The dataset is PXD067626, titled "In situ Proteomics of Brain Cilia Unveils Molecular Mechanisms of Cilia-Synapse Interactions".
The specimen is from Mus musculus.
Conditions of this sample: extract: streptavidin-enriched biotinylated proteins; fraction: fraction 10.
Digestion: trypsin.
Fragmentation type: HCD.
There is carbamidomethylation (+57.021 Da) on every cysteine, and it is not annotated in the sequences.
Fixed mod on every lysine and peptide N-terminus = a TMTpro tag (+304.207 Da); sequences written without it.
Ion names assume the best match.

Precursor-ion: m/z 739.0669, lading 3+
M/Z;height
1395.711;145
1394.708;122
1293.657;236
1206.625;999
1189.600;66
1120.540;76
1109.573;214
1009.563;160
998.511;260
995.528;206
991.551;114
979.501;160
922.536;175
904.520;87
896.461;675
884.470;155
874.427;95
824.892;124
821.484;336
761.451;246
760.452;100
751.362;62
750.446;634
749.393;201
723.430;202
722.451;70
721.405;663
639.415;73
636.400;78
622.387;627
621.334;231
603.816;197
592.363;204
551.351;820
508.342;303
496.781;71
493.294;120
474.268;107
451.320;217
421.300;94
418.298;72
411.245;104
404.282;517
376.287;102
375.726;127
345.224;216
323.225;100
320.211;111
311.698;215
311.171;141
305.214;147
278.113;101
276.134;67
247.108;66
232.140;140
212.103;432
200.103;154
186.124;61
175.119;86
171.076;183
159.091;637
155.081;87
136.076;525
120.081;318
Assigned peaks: y1 = 175.119, y2 = 232.140, y3 = 345.224, y4 = 474.268, y5 = 621.334, y5++ = 311.171, y6 = 749.393, y7 = 896.461, y8 = 995.528, y9 = 1109.573, y10 = 1206.625, y10++ = 603.816, y11 = 1293.657, y12 = 1394.708, b1 = 404.282, b2 = 551.351, b3 = 622.387, b4 = 750.446, b5 = 821.484, b6 = 922.536, b7 = 1009.563, y10-NH3 = 1189.600, b6-H2O = 904.520, b7-H2O = 991.551, a1 = 376.287, a4 = 722.451, int AQ = 200.103, int PN = 212.103, int FQ = 276.134, Imm-F = 120.081, whole tag = 305.214, y12 isotope = 1395.711
Top candidate: VFAQATSPNVFQFELGR
Match confidence: almost certain, 99%
Other candidates: none close
Formula: C96[13C]7H156N24[15N]2O28
Calculated mass: 2214.1758 Da
Explained intensity: 61%
Cleavages seen: 16 of 16
From protein: Ryanodine receptor 2 (Ryr2, E9Q401)
Cleavage: one end was not made by the enzyme
Order not fixed by the main ion series: none